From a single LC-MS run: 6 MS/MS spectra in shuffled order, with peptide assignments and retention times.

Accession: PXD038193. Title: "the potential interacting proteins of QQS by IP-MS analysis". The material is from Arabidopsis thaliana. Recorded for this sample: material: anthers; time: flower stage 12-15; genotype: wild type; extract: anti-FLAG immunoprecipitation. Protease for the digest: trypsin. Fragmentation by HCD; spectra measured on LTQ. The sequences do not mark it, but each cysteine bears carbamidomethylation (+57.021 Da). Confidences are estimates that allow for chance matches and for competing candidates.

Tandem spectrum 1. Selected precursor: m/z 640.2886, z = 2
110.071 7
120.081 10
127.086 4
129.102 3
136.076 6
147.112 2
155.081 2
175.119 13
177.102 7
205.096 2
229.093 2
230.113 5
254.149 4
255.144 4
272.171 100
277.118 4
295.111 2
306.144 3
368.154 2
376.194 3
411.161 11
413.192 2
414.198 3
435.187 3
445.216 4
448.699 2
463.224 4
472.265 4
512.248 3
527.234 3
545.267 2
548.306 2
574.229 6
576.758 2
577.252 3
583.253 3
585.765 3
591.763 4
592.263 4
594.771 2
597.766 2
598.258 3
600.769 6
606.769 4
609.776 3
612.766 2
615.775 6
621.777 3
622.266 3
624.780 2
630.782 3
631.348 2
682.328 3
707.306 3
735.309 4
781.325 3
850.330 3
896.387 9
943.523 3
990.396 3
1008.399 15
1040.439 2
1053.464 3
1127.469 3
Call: SAFEYHGTDPR (0.99)
Marked peaks:
110.07: imm H
120.08: imm F
136.08: imm Y
175.12: y1+
255.14: y2-NH3+
272.17: y2+
277.12: int(FE)
306.14: b3+
368.15: b6++
411.16: int(HGTD)
414.20: y7-H2O++
435.19: b4+
545.27: y5+
682.33: y6+
735.31: b6+
990.40: b9-H2O+
1008.40: b9+
tR = 14.4 min

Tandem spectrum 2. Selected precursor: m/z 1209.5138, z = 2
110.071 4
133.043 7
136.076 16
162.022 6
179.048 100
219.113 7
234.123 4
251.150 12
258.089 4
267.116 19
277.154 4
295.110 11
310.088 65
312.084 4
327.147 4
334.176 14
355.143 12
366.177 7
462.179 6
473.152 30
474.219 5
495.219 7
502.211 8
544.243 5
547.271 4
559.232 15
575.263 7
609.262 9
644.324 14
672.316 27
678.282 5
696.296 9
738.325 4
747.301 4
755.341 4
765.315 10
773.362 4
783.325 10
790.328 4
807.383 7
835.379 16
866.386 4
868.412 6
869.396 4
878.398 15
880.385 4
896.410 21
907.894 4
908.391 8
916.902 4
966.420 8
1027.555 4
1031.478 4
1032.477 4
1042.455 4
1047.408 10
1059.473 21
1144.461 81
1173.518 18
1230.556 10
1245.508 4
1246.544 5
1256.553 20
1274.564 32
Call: IHDENSSLYNTPPCFGIYMC (0.99)
Marked peaks:
110.07: imm H
133.04: imm C(cam)
136.08: imm Y
179.05: y1+
251.15: b2+
258.09: int(PC)
267.12: int(YM-CO)
277.15: int(LY)
295.11: int(YM)
310.09: y2+
334.18: int(GIY)
355.14: int(PPC)
366.18: b3+
462.18: int(PCFG)
473.15: y3+
495.22: b4+
502.21: int(PPCF)
559.23: int(PPCFG)
575.26: int(PCFGI)
609.26: b5+
672.32: int(PPCFGI)
678.28: b6-H2O+
696.30: b6+
738.33: int(PCFGIY)
765.32: b7-H2O+
783.33: b7+
790.33: y6+
868.41: a8+
878.40: b8-H2O+
896.41: b8+
907.89: b16-H2O++
908.39: b16-NH3++
916.90: b16++
1031.48: a9+
1032.48: a9+ M+1
1042.46: b9-NH3+
1047.41: y8+
1059.47: b9+
1144.46: y9+
1173.52: b10+
1245.51: y10+
1256.55: b11-H2O+
1274.56: b11+
tR = 49.9 min

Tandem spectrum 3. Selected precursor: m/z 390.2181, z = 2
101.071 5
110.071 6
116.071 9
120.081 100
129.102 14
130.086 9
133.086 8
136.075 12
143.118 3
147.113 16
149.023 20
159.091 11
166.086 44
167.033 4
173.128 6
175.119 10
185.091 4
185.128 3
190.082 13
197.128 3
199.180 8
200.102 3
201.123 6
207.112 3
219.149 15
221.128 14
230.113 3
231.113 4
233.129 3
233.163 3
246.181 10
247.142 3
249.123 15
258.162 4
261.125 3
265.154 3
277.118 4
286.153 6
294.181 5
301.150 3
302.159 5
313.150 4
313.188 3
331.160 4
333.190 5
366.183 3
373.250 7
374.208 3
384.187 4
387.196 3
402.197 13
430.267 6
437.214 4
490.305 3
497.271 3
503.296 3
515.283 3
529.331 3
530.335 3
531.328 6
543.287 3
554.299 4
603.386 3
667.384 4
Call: TTQALVF (0.90)
Marked peaks:
101.07: imm Q
120.08: imm F
166.09: y1+
185.09: b2-H2O+
247.14: y2-H2O+
265.15: y2+
301.15: int(TQA)
313.15: b3-H2O+
313.19: int(QAL)
331.16: b3+
384.19: b4-H2O+
402.20: b4+
497.27: b5-H2O+
515.28: b5+
tR = 36.1 min

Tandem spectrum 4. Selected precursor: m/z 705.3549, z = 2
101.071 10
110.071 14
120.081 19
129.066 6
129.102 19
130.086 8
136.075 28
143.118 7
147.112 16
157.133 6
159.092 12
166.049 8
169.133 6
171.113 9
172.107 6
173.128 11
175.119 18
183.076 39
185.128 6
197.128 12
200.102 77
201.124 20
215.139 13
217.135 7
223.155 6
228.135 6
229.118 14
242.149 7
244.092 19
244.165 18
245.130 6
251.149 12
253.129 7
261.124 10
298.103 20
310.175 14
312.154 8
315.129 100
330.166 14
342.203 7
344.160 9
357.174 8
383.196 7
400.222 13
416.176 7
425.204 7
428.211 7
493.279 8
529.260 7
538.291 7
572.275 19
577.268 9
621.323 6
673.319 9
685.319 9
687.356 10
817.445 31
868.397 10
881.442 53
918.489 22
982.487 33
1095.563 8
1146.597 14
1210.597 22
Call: AQDITPVM[+15.9949]LDYK (0.99)
Marked peaks:
101.07: imm Q
129.10: y1-H2O+
130.09: y1-NH3+
136.08: imm Y
147.11: y1+
169.13: int(PV-CO)
172.11: a2+
183.08: b2-NH3+
197.13: int(PV)
200.10: b2+
201.12: int(DI-CO)
215.14: int(IT)
229.12: int(DI)
244.09: int(QD)
261.12: int(M[+15.9949]L)
298.10: b3-NH3+
310.18: y2+
312.15: int(DIT-H2O)
315.13: b3+
330.17: int(DIT)
344.16: int(PVM[+15.9949])
357.17: int(QDI)
425.20: y3+
428.21: b4+
529.26: b5+
538.29: y4+
572.28: int(PVM[+15.9949]LD)
621.32: y5-CH4SO+
685.32: y5+
817.45: y7-CH4SO+
881.44: y7+
918.49: y8-CH4SO+
982.49: y8+
1095.56: y9+
1146.60: y10-CH4SO+
1210.60: y10+
tR = 31.4 min

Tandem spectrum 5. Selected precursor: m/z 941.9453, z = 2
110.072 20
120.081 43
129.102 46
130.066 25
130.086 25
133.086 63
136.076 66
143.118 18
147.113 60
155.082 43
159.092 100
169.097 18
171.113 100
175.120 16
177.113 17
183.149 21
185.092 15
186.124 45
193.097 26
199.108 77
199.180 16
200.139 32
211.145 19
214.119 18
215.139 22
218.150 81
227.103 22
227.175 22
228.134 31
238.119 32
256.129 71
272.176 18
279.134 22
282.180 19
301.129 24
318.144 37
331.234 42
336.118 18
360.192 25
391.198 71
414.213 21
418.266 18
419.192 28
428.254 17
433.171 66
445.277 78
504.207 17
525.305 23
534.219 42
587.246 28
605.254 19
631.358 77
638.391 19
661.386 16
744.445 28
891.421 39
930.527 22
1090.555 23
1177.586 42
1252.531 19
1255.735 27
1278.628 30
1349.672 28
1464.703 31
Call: TPGYDATSCWLWNLAK (0.99)
Marked peaks:
129.10: y1-H2O+
130.09: y1-NH3+
136.08: imm Y
147.11: y1+
155.08: int(PG)
159.09: imm W
171.11: a2+
199.11: b2+
200.14: y2-H2O+
218.15: y2+
228.13: a3+
238.12: b3-H2O+
256.13: b3+
301.13: int(WN)
318.14: int(PGY)
331.23: y3+
336.12: int(GYD)
391.20: a4+
414.21: int(LWN)
419.19: b4+
428.25: y4-NH3+
433.17: int(PGYD)
445.28: y4+
504.21: int(PGYDA)
534.22: b5+
587.25: b6-H2O+
605.25: b6+
631.36: y5+
744.45: y6+
891.42: y15++
930.53: y7+
1090.56: y8+
1177.59: y9+
1252.53: b11+
1278.63: y10+
1349.67: y11+
1464.70: y12+
tR = 52.6 min

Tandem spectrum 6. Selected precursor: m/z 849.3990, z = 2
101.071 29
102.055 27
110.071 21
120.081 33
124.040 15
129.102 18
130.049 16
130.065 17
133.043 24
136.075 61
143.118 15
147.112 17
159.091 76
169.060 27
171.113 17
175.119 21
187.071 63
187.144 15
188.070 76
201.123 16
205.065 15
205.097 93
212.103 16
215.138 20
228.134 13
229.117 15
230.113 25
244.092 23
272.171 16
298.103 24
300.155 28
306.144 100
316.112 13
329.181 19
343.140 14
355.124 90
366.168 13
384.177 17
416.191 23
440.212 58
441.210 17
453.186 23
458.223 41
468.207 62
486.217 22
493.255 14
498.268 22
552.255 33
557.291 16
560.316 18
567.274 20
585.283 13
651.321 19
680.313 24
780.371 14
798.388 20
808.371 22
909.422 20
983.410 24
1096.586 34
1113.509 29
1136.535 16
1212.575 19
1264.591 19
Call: EGEGLVWEHVQQTW (0.99)
Marked peaks:
101.07: imm Q
102.06: a1+
110.07: imm H
143.12: int(GL-CO)
159.09: imm W
169.06: b2-H2O+
171.11: int(GL)
187.07: b2+
205.10: y1+
212.10: int(QT-H2O)
228.13: int(VQ)
230.11: int(QT)
244.09: int(GEG)
298.10: b3-H2O+
300.16: int(EGL)
306.14: y2+
316.11: b3+
355.12: b4-H2O+
416.19: y3-H2O+
453.19: int(WEH)
458.22: a5+
468.21: b5-H2O+
486.22: b5+
552.26: int(VWEH)
557.29: a6+
567.27: b6-H2O+
585.28: b6+
780.37: y6-H2O+
798.39: y6+
909.42: y7-H2O+
1113.51: y8+
1136.54: b10+
1212.58: y9+
1264.59: b11+
tR = 49.0 min